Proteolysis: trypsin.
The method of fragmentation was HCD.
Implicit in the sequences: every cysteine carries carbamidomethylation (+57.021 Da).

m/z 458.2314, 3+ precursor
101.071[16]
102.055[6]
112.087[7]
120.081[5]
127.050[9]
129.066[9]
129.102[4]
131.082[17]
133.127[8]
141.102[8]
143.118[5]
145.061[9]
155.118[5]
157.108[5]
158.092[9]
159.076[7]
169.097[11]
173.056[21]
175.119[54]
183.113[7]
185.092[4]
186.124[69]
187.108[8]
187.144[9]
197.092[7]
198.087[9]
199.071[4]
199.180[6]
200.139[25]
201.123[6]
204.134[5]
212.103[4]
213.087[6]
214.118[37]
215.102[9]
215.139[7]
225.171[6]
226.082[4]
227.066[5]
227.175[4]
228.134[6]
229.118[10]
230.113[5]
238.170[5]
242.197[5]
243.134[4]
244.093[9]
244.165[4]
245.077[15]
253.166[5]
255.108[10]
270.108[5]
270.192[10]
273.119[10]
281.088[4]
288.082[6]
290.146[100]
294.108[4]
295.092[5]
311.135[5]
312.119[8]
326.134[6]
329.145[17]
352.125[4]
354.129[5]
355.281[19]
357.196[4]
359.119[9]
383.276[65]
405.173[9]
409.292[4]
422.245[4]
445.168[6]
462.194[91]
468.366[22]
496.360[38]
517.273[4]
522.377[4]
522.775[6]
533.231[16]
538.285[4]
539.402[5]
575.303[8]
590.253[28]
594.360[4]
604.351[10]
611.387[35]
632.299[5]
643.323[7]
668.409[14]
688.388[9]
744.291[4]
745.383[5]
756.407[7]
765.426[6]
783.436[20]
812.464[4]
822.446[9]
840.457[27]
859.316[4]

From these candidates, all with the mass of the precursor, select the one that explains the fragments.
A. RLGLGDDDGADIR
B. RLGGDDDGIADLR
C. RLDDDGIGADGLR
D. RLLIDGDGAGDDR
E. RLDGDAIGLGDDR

D

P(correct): 99%
Peaks accounted for:
290.146	y2+
462.194	y4+
383.276	b3+
175.119	y1+
496.360	b4+
611.387	b5+
590.253	y6+
840.457	b8+
468.366	a4+
173.056	internal-DG
783.436	b7+
355.281	a3+
533.231	y5+
101.071	internal-GA-CO
668.409	b6+
273.119	y2-NH3+
270.192	b2+
229.118	internal-ID
129.066	internal-GA
822.446	b8-H2O+
359.119	internal-AGDD
244.093	internal-DGA
158.092	y1-NH3+
405.173	y3+
145.061	internal-DG-CO
112.087	imm R-NH3
199.180	internal-LL-CO
201.123	internal-ID-CO
765.426	b7-H2O+
288.082	internal-DGD
445.168	y4-NH3+
157.108	y1-H2O+
253.166	b2-NH3+
242.197	a2+
812.464	a8+
227.175	internal-LL
859.316	y9-H2O+
594.360	b5-NH3+
744.291	y8-H2O+